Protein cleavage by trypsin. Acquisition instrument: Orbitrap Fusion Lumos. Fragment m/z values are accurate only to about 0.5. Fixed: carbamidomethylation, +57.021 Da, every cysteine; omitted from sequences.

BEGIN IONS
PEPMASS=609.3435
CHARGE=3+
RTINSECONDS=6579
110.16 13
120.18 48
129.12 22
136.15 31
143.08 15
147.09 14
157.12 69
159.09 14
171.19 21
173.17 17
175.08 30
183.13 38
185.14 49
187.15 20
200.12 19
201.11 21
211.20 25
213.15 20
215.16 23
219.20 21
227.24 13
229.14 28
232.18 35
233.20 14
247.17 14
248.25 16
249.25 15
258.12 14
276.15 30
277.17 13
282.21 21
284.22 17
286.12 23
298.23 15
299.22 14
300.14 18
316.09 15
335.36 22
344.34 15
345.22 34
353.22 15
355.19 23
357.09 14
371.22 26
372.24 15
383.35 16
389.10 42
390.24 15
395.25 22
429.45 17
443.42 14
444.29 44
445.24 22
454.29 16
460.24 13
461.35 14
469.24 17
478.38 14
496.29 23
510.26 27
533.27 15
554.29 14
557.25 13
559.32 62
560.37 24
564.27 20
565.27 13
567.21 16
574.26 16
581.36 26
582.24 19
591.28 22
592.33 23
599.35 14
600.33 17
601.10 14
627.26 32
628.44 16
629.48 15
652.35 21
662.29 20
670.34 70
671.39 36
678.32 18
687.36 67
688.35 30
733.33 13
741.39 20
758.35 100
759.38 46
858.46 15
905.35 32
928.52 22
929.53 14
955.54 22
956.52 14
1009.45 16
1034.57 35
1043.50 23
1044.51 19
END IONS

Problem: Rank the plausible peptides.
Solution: QFIPLAIDGLAQDVLGR, 99%

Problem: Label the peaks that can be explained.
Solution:
y(7): 758.35
b(6): 670.34
y(1)-H2O: 157.12
y(6): 687.36
y(5): 559.32
immonium F: 120.18
y(7) isotope: 759.38
y(4): 444.29
b(3): 389.10
b(6) isotope: 671.39
y(2): 232.18
y(3): 345.22
y(1): 175.08
y(6) isotope: 688.35
b(2): 276.15
b(5)-H2O: 581.36
b(3)-H2O: 371.22
y(5) isotope: 560.37
y(10): 1043.50
b(9): 955.54
y(9): 928.52
b(6)-H2O: 652.35
b(14) 2+ or y(7)-NH3: 741.39
b(4)-NH3 or b(9)-H2O 2+: 469.24
b(3) isotope: 390.24
y(6) 2+: 344.34
b(2)-H2O: 258.12
b(5): 599.35
y(9) isotope: 929.53
b(9) isotope: 956.52
b(9) 2+: 478.38

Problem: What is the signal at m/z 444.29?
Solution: At m/z 444.29 the ion is y(4), which denotes the last 4 residues (VLGR), charge 1+.